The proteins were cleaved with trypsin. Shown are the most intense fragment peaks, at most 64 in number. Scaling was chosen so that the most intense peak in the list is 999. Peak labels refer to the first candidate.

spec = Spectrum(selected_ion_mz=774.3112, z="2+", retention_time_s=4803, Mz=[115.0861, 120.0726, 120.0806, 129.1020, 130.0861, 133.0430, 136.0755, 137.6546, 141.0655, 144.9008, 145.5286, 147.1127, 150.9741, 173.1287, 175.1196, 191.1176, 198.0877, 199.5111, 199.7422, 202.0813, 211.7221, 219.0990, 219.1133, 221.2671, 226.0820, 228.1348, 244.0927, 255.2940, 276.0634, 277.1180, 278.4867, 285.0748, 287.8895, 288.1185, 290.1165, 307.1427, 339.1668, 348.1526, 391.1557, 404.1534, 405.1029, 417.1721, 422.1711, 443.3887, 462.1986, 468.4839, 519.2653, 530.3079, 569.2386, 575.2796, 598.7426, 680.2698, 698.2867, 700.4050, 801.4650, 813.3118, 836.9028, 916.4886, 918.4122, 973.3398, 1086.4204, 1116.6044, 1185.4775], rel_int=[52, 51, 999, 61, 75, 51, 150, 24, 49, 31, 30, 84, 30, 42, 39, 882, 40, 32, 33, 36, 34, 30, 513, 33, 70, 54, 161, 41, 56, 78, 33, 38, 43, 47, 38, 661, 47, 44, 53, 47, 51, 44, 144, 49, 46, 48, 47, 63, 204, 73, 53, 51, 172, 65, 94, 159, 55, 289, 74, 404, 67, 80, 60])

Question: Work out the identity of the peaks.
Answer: y1 147.11, y2 307.14, y3 422.17, y4 569.24, y5 698.29, y6 813.31, y7 973.34, y8 1086.42, b2 219.11, b3 348.15, b4 462.20, b5 575.28, y1-H2O 129.10, y1-NH3 130.09, y2-NH3 290.12, y3-H2O 404.15, y5-H2O 680.27, a2 191.12, int. EN-H2O 226.08, int. NL 228.13, int. EN 244.09, int. C[Carbamidomethyl]D 276.06, int. FE 277.12, F immonium 120.08, C(cam) immonium 133.04

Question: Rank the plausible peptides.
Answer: {"AFENLC[Carbamidomethyl]DEFDC[Carbamidomethyl]K": "99%"}

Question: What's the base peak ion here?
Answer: Peak m/z 120.0806 -> F immonium: the immonium ion of phenylalanine.

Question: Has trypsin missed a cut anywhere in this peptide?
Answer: No.

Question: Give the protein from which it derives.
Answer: tRNA N6-adenosine threonylcarbamoyltransferase (tsaD, A0A6F8E8N4, Helicobacter pylori), residues 282 to 293.

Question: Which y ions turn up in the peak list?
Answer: y1, y2, y3, y4, y5, y6, y7 and y8.